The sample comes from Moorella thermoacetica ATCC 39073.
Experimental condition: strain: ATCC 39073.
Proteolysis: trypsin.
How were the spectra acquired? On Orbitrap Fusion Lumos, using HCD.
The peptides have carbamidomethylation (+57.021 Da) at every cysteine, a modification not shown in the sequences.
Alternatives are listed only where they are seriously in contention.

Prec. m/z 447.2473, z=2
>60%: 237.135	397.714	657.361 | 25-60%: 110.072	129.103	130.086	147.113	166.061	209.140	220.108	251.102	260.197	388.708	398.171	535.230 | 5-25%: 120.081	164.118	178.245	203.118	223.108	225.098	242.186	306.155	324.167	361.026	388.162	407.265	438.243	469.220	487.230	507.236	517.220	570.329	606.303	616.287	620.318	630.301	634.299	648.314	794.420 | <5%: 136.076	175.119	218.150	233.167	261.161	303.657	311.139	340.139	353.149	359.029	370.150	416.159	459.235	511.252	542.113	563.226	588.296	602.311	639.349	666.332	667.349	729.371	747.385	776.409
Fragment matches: {"147.113": "y1", "260.197": "y2", "407.265": "y3", "570.329": "y4", "657.361": "y5", "794.420": "y6", "397.714": "y6 2+", "237.135": "b2", "324.167": "b3", "487.230": "b4", "634.299": "b5", "747.385": "b6", "129.103": "y1-H2O", "130.086": "y1-NH3", "242.186": "y2-H2O", "639.349": "y5-H2O", "776.409": "y6-H2O", "388.708": "y6-H2O 2+", "306.155": "b3-H2O", "469.220": "b4-H2O", "616.287": "b5-H2O", "729.371": "b6-H2O", "209.140": "a2", "459.235": "a4", "606.303": "a5", "438.243": "p-H2O 2+", "223.108": "int SY-CO", "225.098": "int HS", "233.167": "int FL-CO", "251.102": "int SY", "261.161": "int FL", "311.139": "int YF", "370.150": "int HSY-H2O", "388.162": "int HSY", "398.171": "int SYF", "511.252": "int SYFL", "535.230": "int HSYF", "110.072": "immonium H", "120.081": "immonium F", "136.076": "immonium Y"}
Proposed peptides:
  VHSYFLK: 0.99
Modifications: none
Error: -0.7 ppm
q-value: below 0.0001
Species: Moorella thermoacetica
Measured neutral mass: 892.480 Da